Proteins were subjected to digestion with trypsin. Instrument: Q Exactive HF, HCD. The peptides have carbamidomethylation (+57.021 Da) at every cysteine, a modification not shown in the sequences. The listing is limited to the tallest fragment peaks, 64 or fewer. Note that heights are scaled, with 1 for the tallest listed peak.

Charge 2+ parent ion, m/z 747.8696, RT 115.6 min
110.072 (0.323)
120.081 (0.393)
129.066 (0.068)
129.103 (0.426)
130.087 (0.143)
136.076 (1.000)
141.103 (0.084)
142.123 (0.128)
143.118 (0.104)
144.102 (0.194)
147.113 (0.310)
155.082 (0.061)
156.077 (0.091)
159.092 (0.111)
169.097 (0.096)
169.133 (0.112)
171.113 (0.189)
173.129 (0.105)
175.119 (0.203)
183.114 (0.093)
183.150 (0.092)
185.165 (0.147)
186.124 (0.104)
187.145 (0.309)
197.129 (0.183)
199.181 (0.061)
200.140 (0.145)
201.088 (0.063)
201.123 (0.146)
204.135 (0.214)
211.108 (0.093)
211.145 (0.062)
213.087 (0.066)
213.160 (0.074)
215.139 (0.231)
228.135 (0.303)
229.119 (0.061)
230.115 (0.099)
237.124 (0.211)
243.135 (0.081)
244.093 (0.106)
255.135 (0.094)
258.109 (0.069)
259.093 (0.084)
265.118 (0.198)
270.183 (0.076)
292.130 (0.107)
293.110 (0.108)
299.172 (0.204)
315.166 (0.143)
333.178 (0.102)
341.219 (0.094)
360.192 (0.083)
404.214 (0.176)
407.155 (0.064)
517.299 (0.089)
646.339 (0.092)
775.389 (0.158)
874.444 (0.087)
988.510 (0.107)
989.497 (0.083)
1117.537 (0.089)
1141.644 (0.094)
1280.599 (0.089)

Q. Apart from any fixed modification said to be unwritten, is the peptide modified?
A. No modification to report.

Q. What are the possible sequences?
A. ITYENVEELAEGK - 0.99

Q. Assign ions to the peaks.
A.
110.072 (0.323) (n/a)
120.081 (0.393) (n/a)
129.066 (0.068) (n/a)
129.103 (0.426) (y1-H2O)
130.087 (0.143) (y1-NH3)
136.076 (1.000) (immonium Y)
141.103 (0.084) (n/a)
142.123 (0.128) (n/a)
143.118 (0.104) (n/a)
144.102 (0.194) (n/a)
147.113 (0.310) (y1)
155.082 (0.061) (n/a)
156.077 (0.091) (n/a)
159.092 (0.111) (n/a)
169.097 (0.096) (n/a)
169.133 (0.112) (n/a)
171.113 (0.189) (n/a)
173.129 (0.105) (n/a)
175.119 (0.203) (n/a)
183.114 (0.093) (n/a)
183.150 (0.092) (n/a)
185.165 (0.147) (n/a)
186.124 (0.104) (y2-H2O)
187.145 (0.309) (a2)
197.129 (0.183) (b2-H2O)
199.181 (0.061) (n/a)
200.140 (0.145) (n/a)
201.088 (0.063) (n/a)
201.123 (0.146) (n/a)
204.135 (0.214) (y2)
211.108 (0.093) (n/a)
211.145 (0.062) (n/a)
213.087 (0.066) (n/a)
213.160 (0.074) (n/a)
215.139 (0.231) (b2)
228.135 (0.303) (n/a)
229.119 (0.061) (n/a)
230.115 (0.099) (n/a)
237.124 (0.211) (n/a)
243.135 (0.081) (n/a)
244.093 (0.106) (n/a)
255.135 (0.094) (n/a)
258.109 (0.069) (int(AEG))
259.093 (0.084) (n/a)
265.118 (0.198) (n/a)
270.183 (0.076) (n/a)
292.130 (0.107) (n/a)
293.110 (0.108) (n/a)
299.172 (0.204) (n/a)
315.166 (0.143) (y3-H2O)
333.178 (0.102) (y3)
341.219 (0.094) (n/a)
360.192 (0.083) (b3-H2O)
404.214 (0.176) (y4)
407.155 (0.064) (int(YEN))
517.299 (0.089) (y5)
646.339 (0.092) (y6)
775.389 (0.158) (y7)
874.444 (0.087) (y8)
988.510 (0.107) (n/a)
989.497 (0.083) (n/a)
1117.537 (0.089) (y10)
1141.644 (0.094) (n/a)
1280.599 (0.089) (y11)

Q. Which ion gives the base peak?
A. m/z 136.076 is immonium Y: the immonium ion of tyrosine.